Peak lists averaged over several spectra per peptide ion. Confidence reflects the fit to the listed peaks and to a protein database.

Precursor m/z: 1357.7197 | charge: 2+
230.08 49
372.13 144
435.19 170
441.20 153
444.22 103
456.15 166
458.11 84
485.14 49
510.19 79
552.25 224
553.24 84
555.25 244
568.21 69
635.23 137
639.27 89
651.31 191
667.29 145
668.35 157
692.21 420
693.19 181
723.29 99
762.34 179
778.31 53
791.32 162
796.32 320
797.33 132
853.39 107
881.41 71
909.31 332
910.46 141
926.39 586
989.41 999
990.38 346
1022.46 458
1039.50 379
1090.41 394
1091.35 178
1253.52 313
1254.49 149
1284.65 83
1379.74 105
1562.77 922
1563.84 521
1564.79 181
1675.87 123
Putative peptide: LLIDNVEELLPIVYTPTVGEAC[Carbamidomethyl]QK
Certainty: almost certain
Calculated monoisotopic mass: 2713.4248 Da
Matched intensity: 74%
Residues the ladder does not order: L1-V6, P11-V13, P16-T17, E20-A21, C22-K24
Identified fragments: y3+ 435.19 | b5-NH3+ 552.25 | b5-NH3+ 13C 553.24 | y5+ 635.23 | b6-NH3+ 651.31 | b6+ 668.35 | y6+ 692.21 | y6+ 13C 693.19 | y7+ 791.32 | b8-NH3+ 909.31 | b8-NH3+ 13C 910.46 | b8+ 926.39 | y9+ 989.41 | y9+ 13C 990.38 | b9-NH3+ 1022.46 | b9+ 1039.50 | y10+ 1090.41 | y10+ 13C 1091.35 | y11+ 1253.52 | y11+ 13C 1254.49 | y14+ 1562.77 | y14+ 13C 1563.84 | y15+ 1675.87

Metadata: The sample was prepared from Zea mays. The spectra were recorded with HCD fragmentation. MS2 resolution: low (0.5 m/z tolerance).